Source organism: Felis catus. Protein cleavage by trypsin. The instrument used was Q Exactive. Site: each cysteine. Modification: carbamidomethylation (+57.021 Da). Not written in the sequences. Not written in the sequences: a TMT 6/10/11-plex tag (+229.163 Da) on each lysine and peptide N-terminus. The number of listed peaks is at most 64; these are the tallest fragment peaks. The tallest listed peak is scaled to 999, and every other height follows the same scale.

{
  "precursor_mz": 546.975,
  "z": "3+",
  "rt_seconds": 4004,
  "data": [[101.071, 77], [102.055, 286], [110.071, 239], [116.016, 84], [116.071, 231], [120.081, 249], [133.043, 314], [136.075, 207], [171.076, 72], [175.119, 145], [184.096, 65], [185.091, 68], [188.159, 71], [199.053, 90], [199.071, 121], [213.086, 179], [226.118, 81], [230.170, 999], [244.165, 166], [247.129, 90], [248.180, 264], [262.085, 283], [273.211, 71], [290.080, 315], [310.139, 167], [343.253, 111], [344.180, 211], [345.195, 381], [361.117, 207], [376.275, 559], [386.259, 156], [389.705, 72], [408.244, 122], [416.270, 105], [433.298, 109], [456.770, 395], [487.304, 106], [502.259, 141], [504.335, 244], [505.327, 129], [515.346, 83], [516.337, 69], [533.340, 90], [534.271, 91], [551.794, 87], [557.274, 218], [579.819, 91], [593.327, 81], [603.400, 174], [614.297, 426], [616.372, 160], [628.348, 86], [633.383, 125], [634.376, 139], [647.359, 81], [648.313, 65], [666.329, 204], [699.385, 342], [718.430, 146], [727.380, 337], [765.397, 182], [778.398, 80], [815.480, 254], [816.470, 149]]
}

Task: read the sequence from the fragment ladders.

Precursor: m/z 546.975; charge: 3+; neutral mass: 1637.903 Da.

The y series goes from the C-terminus, and its starting value is water plus a proton (19.018):
y1 376.275: +357.257 = K(+229.16)
y2 504.335: +128.060 = Q
y3 603.400: +99.065 = V
y4 718.430: +115.030 = D
y5 815.480: +97.050 = P
What remains between the final y ion and the whole peptide (MH+)? 823.43 = a stretch that the mass alone does not identify

Series: b; read from: N-terminus; start: a proton (1.007):
b1 345.195: +344.188 = D with the terminal +229.16
b3 557.274: +212.079 = a gap that fits D + P (order open)
b4 614.297: +57.023 = G
b5 727.380: +113.083 = L/I

Between the cleavages of b 727.380 and y 815.480, by the precursor mass: 97.06 = P

Result: D<gap 212.079>GLPPDVQK, incomplete where a mass is shown. Leu and Ile weigh the same, so both are written L.

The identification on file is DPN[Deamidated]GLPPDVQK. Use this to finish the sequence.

- PN[Deamidated]: calculated 212.080, observed 212.079
Peptide mass: 1637.903 Da (calculated).

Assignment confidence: very strong, 98%
Fragment annotation:
ion	m/z
cleaved tag	230.170
y1	376.275
b4	614.297
y6 2+	456.770
b1	345.195
a5	699.385
b5	727.380
y5	815.480
y2	504.335
b3	557.274
y3	603.400
internal-PPD	310.139
y4	718.430
y5 2+	408.244
y2-NH3	487.304
Q immonium	101.071